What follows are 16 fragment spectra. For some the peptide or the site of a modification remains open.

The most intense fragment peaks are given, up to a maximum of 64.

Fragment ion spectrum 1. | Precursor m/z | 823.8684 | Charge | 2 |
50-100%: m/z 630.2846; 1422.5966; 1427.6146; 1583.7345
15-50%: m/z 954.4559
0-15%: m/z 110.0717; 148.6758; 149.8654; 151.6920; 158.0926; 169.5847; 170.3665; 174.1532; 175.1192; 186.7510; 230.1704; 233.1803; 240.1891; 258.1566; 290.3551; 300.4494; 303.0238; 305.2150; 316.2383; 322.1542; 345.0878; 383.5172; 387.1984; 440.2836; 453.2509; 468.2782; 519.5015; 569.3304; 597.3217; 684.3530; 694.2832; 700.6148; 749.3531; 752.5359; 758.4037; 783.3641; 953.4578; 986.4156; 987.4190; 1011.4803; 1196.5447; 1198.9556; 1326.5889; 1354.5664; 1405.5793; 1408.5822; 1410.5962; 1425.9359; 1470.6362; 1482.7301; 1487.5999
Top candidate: [TMTpro]-YESGPDGGEEM[Oxidation]R (high, 90%)
Ions assigned: 175.1192 y1, 322.1542 y2, 694.2832 y6, 468.2782 b1, 597.3217 b2, 684.3530 b3, 953.4578 b6, 1196.5447 b9, 158.0926 y1-NH3, 258.1566 y2-CH4SO, 387.1984 y3-CH4SO, 630.2846 y6-CH4SO, 986.4156 y10-CH4SO, 440.2836 a1, 569.3304 a2, 305.2150 whole tag

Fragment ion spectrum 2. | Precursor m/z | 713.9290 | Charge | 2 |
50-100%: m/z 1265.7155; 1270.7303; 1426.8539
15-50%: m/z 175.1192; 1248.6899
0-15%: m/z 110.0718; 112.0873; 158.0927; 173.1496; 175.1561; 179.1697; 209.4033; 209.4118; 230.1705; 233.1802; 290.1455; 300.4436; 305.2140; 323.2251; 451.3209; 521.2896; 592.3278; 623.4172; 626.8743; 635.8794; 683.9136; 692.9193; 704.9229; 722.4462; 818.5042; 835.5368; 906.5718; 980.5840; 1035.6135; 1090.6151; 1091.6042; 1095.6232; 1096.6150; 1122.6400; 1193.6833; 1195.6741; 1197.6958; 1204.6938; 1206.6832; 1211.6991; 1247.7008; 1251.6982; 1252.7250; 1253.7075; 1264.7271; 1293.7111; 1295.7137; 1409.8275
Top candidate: [TMTpro]-SEALK[TMTpro]DR (high, 90%)
Ions assigned: 175.1192 y1, 290.1455 y2, 722.4462 y3, 835.5368 y4, 906.5718 y5, 1035.6135 y6, 521.2896 b2, 592.3278 b3, 626.8743 b6²⁺, 158.0927 y1-NH3, 818.5042 y4-NH3, 704.9229 parent-H2O²⁺, 1426.8539 parent, 112.0873 immonium R-NH3, 305.2140 whole tag

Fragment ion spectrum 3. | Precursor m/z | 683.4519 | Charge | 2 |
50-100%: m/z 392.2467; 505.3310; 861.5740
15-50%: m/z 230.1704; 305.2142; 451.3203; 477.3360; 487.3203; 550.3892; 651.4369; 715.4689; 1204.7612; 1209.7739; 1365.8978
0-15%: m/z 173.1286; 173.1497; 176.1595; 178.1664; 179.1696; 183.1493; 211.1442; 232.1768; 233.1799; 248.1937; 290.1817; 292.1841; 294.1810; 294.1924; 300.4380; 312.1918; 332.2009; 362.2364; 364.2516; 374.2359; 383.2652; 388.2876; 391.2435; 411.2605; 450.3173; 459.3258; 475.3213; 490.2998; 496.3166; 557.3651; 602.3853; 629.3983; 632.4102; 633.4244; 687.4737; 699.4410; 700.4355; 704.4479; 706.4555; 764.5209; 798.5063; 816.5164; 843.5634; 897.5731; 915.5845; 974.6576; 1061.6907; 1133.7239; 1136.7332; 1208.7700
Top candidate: [TMTpro]-SIPITVK[TMTpro] (low, 60%); else [TMTpro]-SLPITVK[TMTpro] (low, 40%)
Ions assigned for the leading candidate: 451.3203 y1, 550.3892 y2, 651.4369 y3, 764.5209 y4, 861.5740 y5, 974.6576 y6, 392.2467 b1, 505.3310 b2, 602.3853 b3, 715.4689 b4, 816.5164 b5, 915.5845 b6, 633.4244 y3-H2O, 843.5634 y5-H2O, 487.3203 b2-H2O, 798.5063 b5-H2O, 897.5731 b6-H2O, 364.2516 a1, 477.3360 a2, 687.4737 a4, 1365.8978 parent, 183.1493 int IP-CO, 211.1442 int IP, 294.1810 int PIT-H2O, 312.1918 int PIT, 411.2605 int PITV, 305.2142 whole tag

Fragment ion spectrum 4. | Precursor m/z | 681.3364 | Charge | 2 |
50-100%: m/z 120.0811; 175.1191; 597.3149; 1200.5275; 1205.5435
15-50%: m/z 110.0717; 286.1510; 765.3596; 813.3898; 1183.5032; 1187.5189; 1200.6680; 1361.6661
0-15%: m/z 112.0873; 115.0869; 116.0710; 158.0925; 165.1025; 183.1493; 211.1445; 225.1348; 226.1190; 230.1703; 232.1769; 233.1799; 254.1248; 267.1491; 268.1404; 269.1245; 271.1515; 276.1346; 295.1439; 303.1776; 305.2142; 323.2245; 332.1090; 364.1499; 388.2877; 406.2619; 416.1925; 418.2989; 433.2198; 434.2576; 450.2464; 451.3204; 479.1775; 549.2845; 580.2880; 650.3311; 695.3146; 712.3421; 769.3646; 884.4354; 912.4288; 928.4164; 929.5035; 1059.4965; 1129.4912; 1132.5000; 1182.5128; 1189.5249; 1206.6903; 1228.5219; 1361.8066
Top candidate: [TMTpro]-EDTDFFQR (very high, 99%)
Ions assigned: 175.1191 y1, 303.1776 y2, 450.2464 y3, 597.3149 y4, 712.3421 y5, 813.3898 y6, 928.4164 y7, 434.2576 b1, 549.2845 b2, 650.3311 b3, 765.3596 b4, 912.4288 b5, 1059.4965 b6, 158.0925 y1-NH3, 286.1510 y2-NH3, 433.2198 y3-NH3, 580.2880 y4-NH3, 695.3146 y5-NH3, 406.2619 a1, 884.4354 a5, 1361.6661 parent, 267.1491 int FF-CO, 276.1346 int FQ, 295.1439 int FF, 332.1090 int DTD, 364.1499 int TDF, 479.1775 int DTDF, 112.0873 immonium R-NH3, 120.0811 immonium F, 305.2142 whole tag

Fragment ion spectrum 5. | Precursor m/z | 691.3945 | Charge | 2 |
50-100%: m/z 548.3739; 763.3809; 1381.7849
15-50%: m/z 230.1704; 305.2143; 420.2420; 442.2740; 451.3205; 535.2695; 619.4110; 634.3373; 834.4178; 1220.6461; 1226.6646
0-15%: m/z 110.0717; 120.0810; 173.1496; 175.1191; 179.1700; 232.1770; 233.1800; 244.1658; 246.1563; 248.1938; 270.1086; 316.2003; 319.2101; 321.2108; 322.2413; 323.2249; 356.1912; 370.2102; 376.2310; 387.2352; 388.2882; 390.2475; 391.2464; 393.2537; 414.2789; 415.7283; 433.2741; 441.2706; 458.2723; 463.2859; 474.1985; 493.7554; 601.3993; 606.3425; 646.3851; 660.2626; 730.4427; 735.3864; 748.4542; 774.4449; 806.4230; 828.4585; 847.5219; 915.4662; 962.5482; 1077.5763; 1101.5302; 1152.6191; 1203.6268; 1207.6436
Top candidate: [TMTpro]-DDVEAPK[TMTpro] (very high, 99%)
Ions assigned: 451.3205 y1, 548.3739 y2, 619.4110 y3, 748.4542 y4, 847.5219 y5, 962.5482 y6, 420.2420 b1, 535.2695 b2, 634.3373 b3, 763.3809 b4, 834.4178 b5, 601.3993 y3-H2O, 730.4427 y4-H2O, 606.3425 a3, 735.3864 a4, 806.4230 a5, 1381.7849 parent, 305.2143 whole tag

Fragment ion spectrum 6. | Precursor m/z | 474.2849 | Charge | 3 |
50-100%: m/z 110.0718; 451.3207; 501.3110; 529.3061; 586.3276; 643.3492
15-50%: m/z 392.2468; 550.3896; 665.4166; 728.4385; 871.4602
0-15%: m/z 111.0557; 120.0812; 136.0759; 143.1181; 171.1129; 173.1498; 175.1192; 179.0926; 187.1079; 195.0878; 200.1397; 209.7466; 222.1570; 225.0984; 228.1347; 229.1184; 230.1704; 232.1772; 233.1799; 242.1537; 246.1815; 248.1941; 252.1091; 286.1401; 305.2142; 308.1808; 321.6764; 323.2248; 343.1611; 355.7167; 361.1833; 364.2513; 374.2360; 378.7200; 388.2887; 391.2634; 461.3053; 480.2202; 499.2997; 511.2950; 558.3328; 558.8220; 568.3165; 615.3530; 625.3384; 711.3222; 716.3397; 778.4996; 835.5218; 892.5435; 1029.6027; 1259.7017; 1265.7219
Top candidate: [TMTpro]-SHGGIDVK[TMTpro] (very high, 99%)
Ions assigned: 451.3207 y1, 550.3896 y2, 665.4166 y3, 778.4996 y4, 835.5218 y5, 892.5435 y6, 1029.6027 y7, 392.2468 b1, 529.3061 b2, 586.3276 b3, 643.3492 b4, 378.7200 b5²⁺, 871.4602 b6, 511.2950 b2-H2O, 568.3165 b3-H2O, 625.3384 b4-H2O, 364.2513 a1, 501.3110 a2, 558.3328 a3, 615.3530 a4, 143.1181 int GI-CO, 171.1129 int GI, 195.0878 int HG, 228.1347 int GGI, 229.1184 int ID, 252.1091 int HGG, 286.1401 int GID, 343.1611 int GGID, 110.0718 immonium H, 305.2142 whole tag

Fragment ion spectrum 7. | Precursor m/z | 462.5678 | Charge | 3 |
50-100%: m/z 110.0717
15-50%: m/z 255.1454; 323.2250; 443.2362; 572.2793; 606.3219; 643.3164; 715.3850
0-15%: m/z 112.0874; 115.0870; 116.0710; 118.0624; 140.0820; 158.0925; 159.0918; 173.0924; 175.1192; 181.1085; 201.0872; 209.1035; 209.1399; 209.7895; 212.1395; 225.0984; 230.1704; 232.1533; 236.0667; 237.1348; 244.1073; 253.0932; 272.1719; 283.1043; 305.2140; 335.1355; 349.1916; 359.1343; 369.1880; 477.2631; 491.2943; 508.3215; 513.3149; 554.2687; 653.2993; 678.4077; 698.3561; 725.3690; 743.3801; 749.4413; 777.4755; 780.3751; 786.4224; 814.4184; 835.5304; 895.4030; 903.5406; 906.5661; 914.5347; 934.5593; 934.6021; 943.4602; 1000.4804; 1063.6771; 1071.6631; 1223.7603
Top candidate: [TMTpro]-WDHAEGNPR (very high, 99%)
Ions assigned: 175.1192 y1, 272.1719 y2, 443.2362 y4, 572.2793 y5, 643.3164 y6, 780.3751 y7, 895.4030 y8, 491.2943 b1, 606.3219 b2, 743.3801 b3, 814.4184 b4, 943.4602 b5, 1000.4804 b6, 158.0925 y1-NH3, 255.1454 y2-NH3, 369.1880 y3-NH3, 554.2687 y5-H2O, 725.3690 b3-H2O, 715.3850 a3, 786.4224 a4, 173.0924 int AE-CO, 181.1085 int HA-CO, 201.0872 int AE, 209.1035 int HA, 225.0984 int DH-CO, 253.0932 int DH, 110.0717 immonium H, 112.0874 immonium R-NH3, 159.0918 immonium W, 305.2140 whole tag

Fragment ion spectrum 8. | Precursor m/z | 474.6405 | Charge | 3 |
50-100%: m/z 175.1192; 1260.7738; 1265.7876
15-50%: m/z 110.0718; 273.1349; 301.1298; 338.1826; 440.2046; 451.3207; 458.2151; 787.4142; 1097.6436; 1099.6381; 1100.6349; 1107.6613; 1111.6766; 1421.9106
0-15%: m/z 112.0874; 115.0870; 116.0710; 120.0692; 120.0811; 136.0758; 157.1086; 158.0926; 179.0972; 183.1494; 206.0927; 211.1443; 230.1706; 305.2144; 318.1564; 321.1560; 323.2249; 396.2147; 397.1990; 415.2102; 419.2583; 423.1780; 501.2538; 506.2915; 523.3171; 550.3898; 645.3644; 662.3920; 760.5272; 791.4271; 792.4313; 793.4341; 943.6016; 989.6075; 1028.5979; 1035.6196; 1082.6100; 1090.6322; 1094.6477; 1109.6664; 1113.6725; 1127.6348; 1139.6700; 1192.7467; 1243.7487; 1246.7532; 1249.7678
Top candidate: [TMTpro]-NSRPLVK[TMTpro] (high, 90%)
Ions assigned: 451.3207 y1, 550.3898 y2, 760.5272 y4, 419.2583 b1, 506.2915 b2, 662.3920 b3, 645.3644 b3-NH3, 1421.9106 parent, 112.0874 immonium R-NH3, 305.2144 whole tag

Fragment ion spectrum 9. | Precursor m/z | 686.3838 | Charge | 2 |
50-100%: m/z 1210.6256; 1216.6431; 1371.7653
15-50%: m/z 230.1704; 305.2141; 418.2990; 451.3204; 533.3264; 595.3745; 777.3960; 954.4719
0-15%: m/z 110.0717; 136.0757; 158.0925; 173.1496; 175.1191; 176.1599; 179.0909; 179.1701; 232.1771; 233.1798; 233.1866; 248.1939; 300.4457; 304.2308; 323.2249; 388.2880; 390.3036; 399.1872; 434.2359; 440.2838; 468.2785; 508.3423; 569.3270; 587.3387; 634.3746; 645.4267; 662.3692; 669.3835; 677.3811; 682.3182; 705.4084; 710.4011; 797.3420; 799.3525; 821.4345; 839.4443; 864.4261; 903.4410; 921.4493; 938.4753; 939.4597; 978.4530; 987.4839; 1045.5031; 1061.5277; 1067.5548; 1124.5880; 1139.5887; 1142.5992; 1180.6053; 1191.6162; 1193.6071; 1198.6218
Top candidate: [TMTpro]-LDEDSGK[TMTpro] (very high, 99%)
Ions assigned: 451.3204 y1, 508.3423 y2, 595.3745 y3, 710.4011 y4, 839.4443 y5, 954.4719 y6, 418.2990 b1, 533.3264 b2, 662.3692 b3, 777.3960 b4, 864.4261 b5, 921.4493 b6, 821.4345 y5-H2O, 903.4410 b6-H2O, 390.3036 a1, 634.3746 a3, 677.3811 parent-H2O²⁺, 1371.7653 parent, 305.2141 whole tag

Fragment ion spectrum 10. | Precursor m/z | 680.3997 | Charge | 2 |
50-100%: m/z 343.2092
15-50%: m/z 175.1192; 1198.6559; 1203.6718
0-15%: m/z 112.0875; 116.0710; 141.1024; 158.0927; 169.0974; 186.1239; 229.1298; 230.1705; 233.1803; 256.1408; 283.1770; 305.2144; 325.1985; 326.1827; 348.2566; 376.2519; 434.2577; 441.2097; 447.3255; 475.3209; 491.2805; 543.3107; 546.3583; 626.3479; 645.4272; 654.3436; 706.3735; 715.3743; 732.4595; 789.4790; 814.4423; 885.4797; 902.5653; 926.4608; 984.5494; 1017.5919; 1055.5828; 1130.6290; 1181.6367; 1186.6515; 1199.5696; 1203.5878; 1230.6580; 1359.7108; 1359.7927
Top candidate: [TMTpro]-AVAVSGLDPAR (very high, 99%)
Ions assigned: 175.1192 y1, 343.2092 y3, 715.3743 y7, 814.4423 y8, 885.4797 y9, 984.5494 y10, 376.2519 b1, 475.3209 b2, 546.3583 b3, 645.4272 b4, 732.4595 b5, 789.4790 b6, 902.5653 b7, 1017.5919 b8, 158.0927 y1-NH3, 229.1298 y2-NH3, 325.1985 y3-H2O, 326.1827 y3-NH3, 441.2097 y4-NH3, 348.2566 a1, 447.3255 a2, 1359.7927 parent, 141.1024 int PA-CO, 169.0974 int PA, 112.0875 immonium R-NH3, 305.2144 whole tag

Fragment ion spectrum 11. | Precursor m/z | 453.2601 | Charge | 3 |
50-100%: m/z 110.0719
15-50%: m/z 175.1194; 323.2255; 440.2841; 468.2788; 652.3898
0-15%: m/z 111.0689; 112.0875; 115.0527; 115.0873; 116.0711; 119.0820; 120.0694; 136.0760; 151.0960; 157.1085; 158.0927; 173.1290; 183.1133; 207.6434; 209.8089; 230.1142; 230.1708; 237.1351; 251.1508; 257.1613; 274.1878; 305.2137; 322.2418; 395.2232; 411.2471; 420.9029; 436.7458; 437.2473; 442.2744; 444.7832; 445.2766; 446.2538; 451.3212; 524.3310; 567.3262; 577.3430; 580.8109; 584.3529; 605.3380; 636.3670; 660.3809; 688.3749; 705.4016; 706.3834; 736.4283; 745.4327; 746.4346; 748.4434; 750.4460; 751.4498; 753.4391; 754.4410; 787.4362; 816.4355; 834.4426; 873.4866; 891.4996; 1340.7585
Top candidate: [TMTpro]-YHTQIHVR (very high, 99%)
Ions assigned: 175.1194 y1, 274.1878 y2, 411.2471 y3, 524.3310 y4, 652.3898 y5, 753.4391 y6, 468.2788 b1, 605.3380 b2, 706.3834 b3, 834.4426 b4, 157.1085 y1-H2O, 158.0927 y1-NH3, 257.1613 y2-NH3, 436.7458 y7-H2O²⁺, 688.3749 b3-H2O, 816.4355 b4-H2O, 440.2841 a1, 577.3430 a2, 230.1142 int TQ, 237.1351 int HV, 251.1508 int IH, 110.0719 immonium H, 112.0875 immonium R-NH3, 136.0760 immonium Y, 305.2137 whole tag, 437.2473 y7-H2O²⁺ M+1

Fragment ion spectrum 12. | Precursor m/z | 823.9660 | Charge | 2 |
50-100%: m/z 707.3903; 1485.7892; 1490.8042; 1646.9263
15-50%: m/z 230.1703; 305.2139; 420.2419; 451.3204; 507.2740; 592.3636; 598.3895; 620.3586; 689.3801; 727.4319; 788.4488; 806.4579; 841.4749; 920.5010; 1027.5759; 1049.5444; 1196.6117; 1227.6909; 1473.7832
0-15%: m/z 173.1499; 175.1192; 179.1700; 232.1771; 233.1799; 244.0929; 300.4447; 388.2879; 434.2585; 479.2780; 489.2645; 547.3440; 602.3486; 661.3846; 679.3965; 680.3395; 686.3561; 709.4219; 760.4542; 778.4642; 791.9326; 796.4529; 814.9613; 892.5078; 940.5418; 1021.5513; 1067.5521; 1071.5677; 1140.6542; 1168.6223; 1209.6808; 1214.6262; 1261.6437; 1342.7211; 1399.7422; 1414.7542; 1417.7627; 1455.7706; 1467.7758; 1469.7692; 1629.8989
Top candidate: [TMTpro]-DSLSVNEFK[TMTpro] (very high, 99%)
Ions assigned: 451.3204 y1, 598.3895 y2, 727.4319 y3, 841.4749 y4, 940.5418 y5, 1027.5759 y6, 1140.6542 y7, 1227.6909 y8, 420.2419 b1, 507.2740 b2, 620.3586 b3, 707.3903 b4, 806.4579 b5, 920.5010 b6, 1049.5444 b7, 1196.6117 b8, 709.4219 y3-H2O, 1209.6808 y8-H2O, 489.2645 b2-H2O, 602.3486 b3-H2O, 689.3801 b4-H2O, 788.4488 b5-H2O, 479.2780 a2, 592.3636 a3, 679.3965 a4, 778.4642 a5, 892.5078 a6, 1021.5513 a7, 1168.6223 a8, 814.9613 parent-H2O²⁺, 1646.9263 parent, 244.0929 int NE, 305.2139 whole tag

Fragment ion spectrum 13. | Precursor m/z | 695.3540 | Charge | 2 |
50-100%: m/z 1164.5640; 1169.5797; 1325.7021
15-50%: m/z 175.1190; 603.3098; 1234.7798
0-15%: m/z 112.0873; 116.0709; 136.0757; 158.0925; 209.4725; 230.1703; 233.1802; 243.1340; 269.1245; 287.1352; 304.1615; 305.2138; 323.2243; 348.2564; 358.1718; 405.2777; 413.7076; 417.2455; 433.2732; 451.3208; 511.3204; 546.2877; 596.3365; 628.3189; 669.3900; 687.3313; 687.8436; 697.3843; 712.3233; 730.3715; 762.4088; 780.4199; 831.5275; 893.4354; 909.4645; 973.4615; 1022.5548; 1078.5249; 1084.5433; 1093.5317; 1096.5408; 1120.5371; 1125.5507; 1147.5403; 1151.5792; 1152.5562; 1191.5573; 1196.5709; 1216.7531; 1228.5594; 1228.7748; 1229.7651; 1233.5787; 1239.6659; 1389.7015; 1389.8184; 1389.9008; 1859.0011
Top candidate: [TMTpro]-QYTM[Oxidation]ELER (high, 90%)
Ions assigned: 175.1190 y1, 304.1615 y2, 417.2455 y3, 546.2877 y4, 433.2732 b1, 596.3365 b2, 697.3843 b3, 973.4615 b5, 158.0925 y1-NH3, 287.1352 y2-NH3, 730.3715 y6-CH4SO, 893.4354 y7-CH4SO, 780.4199 b4-CH4SO, 909.4645 b5-CH4SO, 1022.5548 b6-CH4SO, 405.2777 a1, 669.3900 a3, 1389.7015 parent, 112.0873 immonium R-NH3, 136.0757 immonium Y, 305.2138 whole tag

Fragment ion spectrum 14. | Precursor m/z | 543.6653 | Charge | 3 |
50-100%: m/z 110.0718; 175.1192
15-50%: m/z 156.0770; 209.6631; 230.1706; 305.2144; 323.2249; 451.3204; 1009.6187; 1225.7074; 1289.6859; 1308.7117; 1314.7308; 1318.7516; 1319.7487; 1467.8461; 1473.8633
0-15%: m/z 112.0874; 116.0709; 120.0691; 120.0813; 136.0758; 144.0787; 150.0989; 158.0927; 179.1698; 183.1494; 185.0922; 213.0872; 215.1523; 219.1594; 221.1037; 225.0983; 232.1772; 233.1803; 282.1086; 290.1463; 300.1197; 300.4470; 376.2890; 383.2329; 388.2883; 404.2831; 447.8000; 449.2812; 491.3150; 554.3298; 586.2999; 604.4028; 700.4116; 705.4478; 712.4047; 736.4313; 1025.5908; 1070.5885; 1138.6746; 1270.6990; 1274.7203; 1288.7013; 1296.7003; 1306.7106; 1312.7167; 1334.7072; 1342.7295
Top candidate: [TMTpro]-VSITTTK[TMTpro]DR (very high, 99%)
Ions assigned: 175.1192 y1, 290.1463 y2, 1025.5908 y6, 1138.6746 y7, 1225.7074 y8, 404.2831 b1, 491.3150 b2, 604.4028 b3, 705.4478 b4, 158.0927 y1-NH3, 376.2890 a1, 112.0874 immonium R-NH3, 305.2144 whole tag

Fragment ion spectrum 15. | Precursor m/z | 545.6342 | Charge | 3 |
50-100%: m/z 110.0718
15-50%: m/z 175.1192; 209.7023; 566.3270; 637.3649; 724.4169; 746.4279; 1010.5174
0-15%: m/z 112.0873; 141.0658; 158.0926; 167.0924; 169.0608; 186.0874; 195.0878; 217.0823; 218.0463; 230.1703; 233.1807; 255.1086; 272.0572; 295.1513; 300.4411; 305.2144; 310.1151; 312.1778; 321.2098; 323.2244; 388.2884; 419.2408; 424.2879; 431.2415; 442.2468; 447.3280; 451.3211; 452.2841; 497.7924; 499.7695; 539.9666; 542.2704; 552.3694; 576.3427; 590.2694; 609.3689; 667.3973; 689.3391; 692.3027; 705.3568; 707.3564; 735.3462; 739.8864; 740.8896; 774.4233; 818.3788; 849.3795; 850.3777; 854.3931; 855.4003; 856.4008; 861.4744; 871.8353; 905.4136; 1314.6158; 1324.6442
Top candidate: [TMTpro]-FNAHHGDTK[TMTpro] (very high, 99%)
Ions assigned: 451.3211 y1, 552.3694 y2, 667.3973 y3, 724.4169 y4, 861.4744 y5, 431.2415 y5²⁺, 499.7695 y6²⁺, 452.2841 b1, 566.3270 b2, 637.3649 b3, 774.4233 b4, 542.2704 b7²⁺, 424.2879 a1, 609.3689 a3, 746.4279 a4, 158.0926 int NA-CO, 167.0924 int HG-CO, 186.0874 int NA, 195.0878 int HG, 217.0823 int DT, 310.1151 int HGD, 110.0718 immonium H, 305.2144 whole tag

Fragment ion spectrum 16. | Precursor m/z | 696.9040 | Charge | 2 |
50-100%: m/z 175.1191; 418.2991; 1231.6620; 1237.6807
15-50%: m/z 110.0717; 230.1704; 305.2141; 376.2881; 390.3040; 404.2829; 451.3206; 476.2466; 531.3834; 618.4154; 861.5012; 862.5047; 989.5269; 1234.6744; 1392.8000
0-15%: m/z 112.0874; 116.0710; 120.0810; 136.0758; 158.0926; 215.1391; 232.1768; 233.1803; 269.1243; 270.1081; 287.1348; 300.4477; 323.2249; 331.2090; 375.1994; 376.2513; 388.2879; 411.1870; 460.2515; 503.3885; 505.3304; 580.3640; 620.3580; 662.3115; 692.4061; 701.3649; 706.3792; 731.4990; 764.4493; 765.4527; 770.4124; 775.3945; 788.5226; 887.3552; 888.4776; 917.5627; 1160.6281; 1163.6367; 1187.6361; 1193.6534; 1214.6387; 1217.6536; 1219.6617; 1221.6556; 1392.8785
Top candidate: [TMTpro]-VTILGETAER (very high, 99%)
Ions assigned: 175.1191 y1, 375.1994 y3, 476.2466 y4, 662.3115 y6, 775.3945 y7, 888.4776 y8, 989.5269 y9, 404.2829 b1, 505.3304 b2, 618.4154 b3, 731.4990 b4, 788.5226 b5, 917.5627 b6, 158.0926 y1-NH3, 287.1348 y2-NH3, 376.2881 a1, 1392.8000 parent, 112.0874 immonium R-NH3, 305.2141 whole tag

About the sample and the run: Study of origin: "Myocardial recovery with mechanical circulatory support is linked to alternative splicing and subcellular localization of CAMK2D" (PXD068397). Sample from Homo sapiens. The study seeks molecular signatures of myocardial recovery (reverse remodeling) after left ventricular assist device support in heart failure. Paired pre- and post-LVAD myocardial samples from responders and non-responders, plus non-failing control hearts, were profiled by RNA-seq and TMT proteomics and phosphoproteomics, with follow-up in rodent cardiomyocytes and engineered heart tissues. Proteolysis was carried out with trypsin. Recorded on Q Exactive HF-X. Multiply charged fragments may be listed at their singly charged m/z, since the data were charge-deconvoluted.